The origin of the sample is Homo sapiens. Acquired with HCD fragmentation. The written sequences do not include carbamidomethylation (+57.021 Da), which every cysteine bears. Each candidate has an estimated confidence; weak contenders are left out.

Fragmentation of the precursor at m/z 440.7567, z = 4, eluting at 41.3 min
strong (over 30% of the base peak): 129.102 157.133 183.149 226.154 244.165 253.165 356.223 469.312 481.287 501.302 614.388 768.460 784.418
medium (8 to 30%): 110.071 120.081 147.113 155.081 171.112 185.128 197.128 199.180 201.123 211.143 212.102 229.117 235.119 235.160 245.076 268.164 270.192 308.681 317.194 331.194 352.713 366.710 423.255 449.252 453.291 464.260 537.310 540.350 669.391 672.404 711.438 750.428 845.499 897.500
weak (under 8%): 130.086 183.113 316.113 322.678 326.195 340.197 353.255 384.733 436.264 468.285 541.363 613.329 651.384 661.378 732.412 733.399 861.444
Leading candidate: LRPNPTAILDEAPKPK (confident)
Share of listed intensity explained: 57% | Bond coverage: 11 of 15 | Observed mass: 1758.998 Da | Order taken from the database: L1-R2, P3-N4, P5-T6, P13-K14
Ion assignments:
* 129.102 = y1-H2O
* 130.086 = y1-NH3
* 147.113 = y1
* 157.133 = internal-AI-CO
* 185.128 = internal-AI
* 201.123 = internal-LD-CO
* 212.102 = internal-PN
* 226.154 = y2-H2O
* 229.117 = internal-LD
* 235.160 = y4++
* 244.165 = y2
* 245.076 = internal-DE
* 253.165 = b2-NH3
* 270.192 = b2
* 316.113 = internal-DEA
* 326.195 = y6-H2O++
* 331.194 = b6-H2O++
* 340.197 = b6++
* 366.710 = b7-H2O++
* 423.255 = b8-H2O++
* 449.252 = y8++
* 453.291 = a4
* 464.260 = b4-NH3
* 469.312 = y4
* 481.287 = b4
* 537.310 = b10-H2O++
* 540.350 = y5
* 651.384 = y6-H2O
* 661.378 = b6-H2O
* 669.391 = y6
* 732.412 = b7-H2O
* 733.399 = b7-NH3
* 750.428 = b7
* 784.418 = y7
* 845.499 = b8-H2O
* 897.500 = y8